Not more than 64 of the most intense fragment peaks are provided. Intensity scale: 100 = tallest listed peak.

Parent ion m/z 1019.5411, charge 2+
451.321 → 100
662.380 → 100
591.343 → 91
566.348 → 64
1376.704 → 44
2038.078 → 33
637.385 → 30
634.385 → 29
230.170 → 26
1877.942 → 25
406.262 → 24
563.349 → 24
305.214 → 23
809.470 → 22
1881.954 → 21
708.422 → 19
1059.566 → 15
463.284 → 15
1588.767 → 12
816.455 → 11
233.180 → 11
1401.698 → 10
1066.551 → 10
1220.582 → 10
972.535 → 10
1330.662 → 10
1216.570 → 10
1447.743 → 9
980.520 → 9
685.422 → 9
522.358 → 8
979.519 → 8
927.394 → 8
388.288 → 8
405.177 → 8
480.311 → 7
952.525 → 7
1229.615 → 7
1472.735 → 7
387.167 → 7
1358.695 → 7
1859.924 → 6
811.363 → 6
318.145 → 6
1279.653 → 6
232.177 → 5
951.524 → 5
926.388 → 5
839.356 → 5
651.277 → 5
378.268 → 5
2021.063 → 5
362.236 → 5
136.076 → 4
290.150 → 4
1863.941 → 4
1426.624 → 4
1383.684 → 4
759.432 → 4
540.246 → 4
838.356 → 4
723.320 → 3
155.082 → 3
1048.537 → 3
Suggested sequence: (tmtpro)-TGQAPGYSYTAAN(deam)K(tmtpro), probability 0.99
Formula: C78[13C]14H142N18[15N]4O29
Precursor error: +0.6 ppm
Bond coverage: 13 of 13
Protein match: Cytochrome c (CYCS, P99999)
Protein positions: 41-54
Protein's organism: Homo sapiens
Neutral mass: 2037.068 Da
Annotated peaks: 136.08: imm Y; 155.08: internal PG; 305.21: tag ion; 318.15: internal PGY; 378.27: a1; 405.18: internal PGYS; 406.26: b1; 451.32: y1; 463.28: b2; 563.35: a3; 566.35: y2; 591.34: b3; 634.39: a4; 637.39: y3; 662.38: b4; 708.42: y4; 759.43: b5; 809.47: y5; 816.46: b6; 951.52: a7; 972.54: y6; 979.52: b7; 980.52: b7 isotope; 1048.54: b8-H2O; 1059.57: y7; 1066.55: b8; 1229.62: b9; 1279.65: y9; 1330.66: b10; 1358.70: y10-H2O; 1376.70: y10; 1383.68: b11-H2O; 1401.70: b11; 1447.74: y11; 1472.74: b12; 2038.08: precursor

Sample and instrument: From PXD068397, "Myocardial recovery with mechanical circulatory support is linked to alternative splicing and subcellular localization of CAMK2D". Source organism: Homo sapiens. For digestion, trypsin was used. Acquisition was done on Q Exactive HF-X. Note that fragments of known charge are reported as if singly charged.